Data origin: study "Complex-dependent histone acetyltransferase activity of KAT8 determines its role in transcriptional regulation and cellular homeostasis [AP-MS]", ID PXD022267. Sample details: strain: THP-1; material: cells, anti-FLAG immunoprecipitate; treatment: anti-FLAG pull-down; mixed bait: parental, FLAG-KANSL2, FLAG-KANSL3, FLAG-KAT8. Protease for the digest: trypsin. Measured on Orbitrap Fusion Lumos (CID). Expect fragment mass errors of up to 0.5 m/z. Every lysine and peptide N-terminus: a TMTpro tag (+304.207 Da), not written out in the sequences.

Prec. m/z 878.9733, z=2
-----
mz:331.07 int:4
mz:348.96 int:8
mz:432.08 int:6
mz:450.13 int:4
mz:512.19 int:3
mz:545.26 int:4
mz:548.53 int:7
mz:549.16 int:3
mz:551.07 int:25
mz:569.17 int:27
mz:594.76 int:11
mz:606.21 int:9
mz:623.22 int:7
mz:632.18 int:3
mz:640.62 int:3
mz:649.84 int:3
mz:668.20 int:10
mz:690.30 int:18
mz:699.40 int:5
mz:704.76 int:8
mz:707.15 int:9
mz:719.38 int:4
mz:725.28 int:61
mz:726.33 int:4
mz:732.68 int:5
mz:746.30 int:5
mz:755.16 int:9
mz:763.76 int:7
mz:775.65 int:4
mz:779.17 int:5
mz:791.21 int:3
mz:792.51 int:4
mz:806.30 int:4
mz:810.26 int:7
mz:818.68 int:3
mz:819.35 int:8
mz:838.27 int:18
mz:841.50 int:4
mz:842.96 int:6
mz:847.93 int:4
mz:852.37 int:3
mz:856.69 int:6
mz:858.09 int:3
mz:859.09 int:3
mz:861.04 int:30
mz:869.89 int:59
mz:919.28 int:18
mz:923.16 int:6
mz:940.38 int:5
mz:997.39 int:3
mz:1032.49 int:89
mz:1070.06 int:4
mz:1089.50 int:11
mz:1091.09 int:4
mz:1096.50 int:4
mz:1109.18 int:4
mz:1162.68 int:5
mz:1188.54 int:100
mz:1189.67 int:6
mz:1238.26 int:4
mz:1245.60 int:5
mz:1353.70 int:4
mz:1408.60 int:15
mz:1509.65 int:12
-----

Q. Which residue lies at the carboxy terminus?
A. Threonine (T).

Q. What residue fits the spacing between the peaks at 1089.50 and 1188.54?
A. The peaks are 99.04 apart, matching valine (V) with residue mass 99.07.

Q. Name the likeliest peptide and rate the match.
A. VNNSSLIGVGYTQT
Reliability: confident
Alternative assignments: -

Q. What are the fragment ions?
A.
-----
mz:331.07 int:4 y(3)-H2O+
mz:348.96 int:8 y(3)+
mz:432.08 int:6 ?
mz:450.13 int:4 ?
mz:512.19 int:3 y(4)+
mz:545.26 int:4 ?
mz:548.53 int:7 ?
mz:549.16 int:3 ?
mz:551.07 int:25 y(5)-H2O+
mz:569.17 int:27 y(5)+
mz:594.76 int:11 ?
mz:606.21 int:9 ?
mz:623.22 int:7 ?
mz:632.18 int:3 b(3)+
mz:640.62 int:3 ?
mz:649.84 int:3 ?
mz:668.20 int:10 y(6)+
mz:690.30 int:18 ?
mz:699.40 int:5 ?
mz:704.76 int:8 ?
mz:707.15 int:9 y(7)-H2O+
mz:719.38 int:4 b(4)+
mz:725.28 int:61 y(7)+
mz:726.33 int:4 y(7)+ iso1
mz:732.68 int:5 ?
mz:746.30 int:5 ?
mz:755.16 int:9 ?
mz:763.76 int:7 ?
mz:775.65 int:4 ?
mz:779.17 int:5 ?
mz:791.21 int:3 ?
mz:792.51 int:4 ?
mz:806.30 int:4 b(5)+
mz:810.26 int:7 ?
mz:818.68 int:3 ?
mz:819.35 int:8 ?
mz:838.27 int:18 y(8)+
mz:841.50 int:4 ?
mz:842.96 int:6 ?
mz:847.93 int:4 ?
mz:852.37 int:3 ?
mz:856.69 int:6 ?
mz:858.09 int:3 ?
mz:859.09 int:3 ?
mz:861.04 int:30 ?
mz:869.89 int:59 precursor-H2O++
mz:919.28 int:18 b(6)+
mz:923.16 int:6 ?
mz:940.38 int:5 ?
mz:997.39 int:3 ?
mz:1032.49 int:89 b(7)+
mz:1070.06 int:4 ?
mz:1089.50 int:11 b(8)+
mz:1091.09 int:4 ?
mz:1096.50 int:4 ?
mz:1109.18 int:4 ?
mz:1162.68 int:5 ?
mz:1188.54 int:100 b(9)+
mz:1189.67 int:6 b(9)+ iso1
mz:1238.26 int:4 ?
mz:1245.60 int:5 b(10)+
mz:1353.70 int:4 ?
mz:1408.60 int:15 b(11)+
mz:1509.65 int:12 b(12)+
-----

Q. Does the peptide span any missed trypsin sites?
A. Zero.

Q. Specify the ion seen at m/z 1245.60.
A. m/z 1245.60 corresponds to b(10)+, i.e. the first 10 residues (VNNSSLIGVG), charge 1+.

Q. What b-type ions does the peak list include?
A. b3, b4, b5, b6, b7, b8, b9, b10, b11 and b12.